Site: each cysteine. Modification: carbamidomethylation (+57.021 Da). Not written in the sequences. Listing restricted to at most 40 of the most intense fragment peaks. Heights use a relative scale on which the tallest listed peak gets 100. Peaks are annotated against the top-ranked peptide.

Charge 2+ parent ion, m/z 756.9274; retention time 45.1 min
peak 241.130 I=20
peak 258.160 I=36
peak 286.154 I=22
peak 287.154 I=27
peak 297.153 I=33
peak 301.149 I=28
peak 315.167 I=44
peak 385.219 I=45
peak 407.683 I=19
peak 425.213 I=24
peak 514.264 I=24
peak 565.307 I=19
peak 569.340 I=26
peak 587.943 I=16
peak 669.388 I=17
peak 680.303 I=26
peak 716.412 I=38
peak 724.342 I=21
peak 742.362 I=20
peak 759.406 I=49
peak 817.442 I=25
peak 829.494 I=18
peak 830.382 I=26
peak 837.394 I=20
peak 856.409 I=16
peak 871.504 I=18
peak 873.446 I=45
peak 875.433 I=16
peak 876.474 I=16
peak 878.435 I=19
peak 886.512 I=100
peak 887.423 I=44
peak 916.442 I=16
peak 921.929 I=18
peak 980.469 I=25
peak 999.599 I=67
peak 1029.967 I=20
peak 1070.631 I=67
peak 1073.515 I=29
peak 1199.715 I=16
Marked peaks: y3 +HTK (385.219), y5 +AL (569.340), y6 +F (716.412), y7 +L (829.494), y8 +G (886.512), y9 +L (999.599), y10 +A (1070.631), b4 (315.167), b6 +QA (514.264), b4-H2O (297.153), b5-H2O (425.213), int(ATQ) (301.149)
Best hit: AAATQALGLFALHTK
Chance of being right: 99%
Competing matches: none found
Molecular formula: C69H113N19O19; Precursor mass error: -3.8 ppm; Bonds covered: 8 of 14; Precursor neutral mass: 1511.840 Da; Residues whose order the peaks leave open: A1-T4, A11-L12, H13-K15

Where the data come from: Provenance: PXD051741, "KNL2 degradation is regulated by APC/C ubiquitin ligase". Sample origin: Arabidopsis thaliana. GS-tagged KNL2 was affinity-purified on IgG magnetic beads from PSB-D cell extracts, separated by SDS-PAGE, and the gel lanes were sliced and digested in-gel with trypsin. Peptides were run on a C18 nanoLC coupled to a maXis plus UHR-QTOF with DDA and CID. Sample details: extract: IgG bead affinity purification, in-gel tryptic digest. Digested with trypsin. The measurements were made on maXis.